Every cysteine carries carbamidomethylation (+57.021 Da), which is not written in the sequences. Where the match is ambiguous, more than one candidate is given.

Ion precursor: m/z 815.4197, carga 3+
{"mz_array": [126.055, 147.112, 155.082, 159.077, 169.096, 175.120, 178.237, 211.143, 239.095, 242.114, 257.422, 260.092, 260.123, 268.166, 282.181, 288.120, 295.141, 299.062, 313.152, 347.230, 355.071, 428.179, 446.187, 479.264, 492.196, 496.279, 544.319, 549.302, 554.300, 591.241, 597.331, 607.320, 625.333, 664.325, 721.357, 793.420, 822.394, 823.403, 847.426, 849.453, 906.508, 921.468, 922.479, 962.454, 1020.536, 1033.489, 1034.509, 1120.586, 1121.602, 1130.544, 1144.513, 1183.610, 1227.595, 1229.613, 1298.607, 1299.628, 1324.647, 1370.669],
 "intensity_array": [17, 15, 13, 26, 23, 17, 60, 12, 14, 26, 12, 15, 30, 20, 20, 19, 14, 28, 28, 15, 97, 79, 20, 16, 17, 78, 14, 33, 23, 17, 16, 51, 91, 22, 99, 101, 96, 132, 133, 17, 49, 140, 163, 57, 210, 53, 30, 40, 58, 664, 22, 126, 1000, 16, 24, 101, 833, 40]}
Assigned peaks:
- b2, 155.082
- int. AS, 159.077
- int. AP, 169.096
- y1, 175.120
- int. PL, 211.143
- b3, 268.166
- int. PLA, 282.181
- b6-H2O, 479.264
- int. PAIVD, 496.279
- y4, 544.319
- b7, 554.300
- b8-H2O, 607.320
- b8, 625.333
- b10, 793.420
- y7, 847.426
- b11, 906.508
- y8, 962.454
- y9, 1033.489
- b13, 1120.586
- y10, 1130.544
- y11, 1227.595
- y12, 1324.647
Interpretation: GPLASAGAPAIVDPPPADSSEQQLR
ID confidence: almost certain, 99%
Elemental formula: C105H170N30O37; Precursor error: +1.2 ppm; Intensity explained: 64%; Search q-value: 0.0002; Protein match: Homer protein homolog 2 isoform X1 (LOC113502760, A0A7E5WIS4); Location: 210-234; Order not shown by the fragments: G1-P2, A4-G7, P9-A10, V12-D13, S19-E21, Q22-L24

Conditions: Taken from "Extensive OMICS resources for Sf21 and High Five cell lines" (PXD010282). The study covers Spodoptera frugiperda and Trichoplusia ni. Protein digestion was performed with trypsin. Peaks come from MaxQuant's processed lists, in which most multiply charged fragments are given as 1+.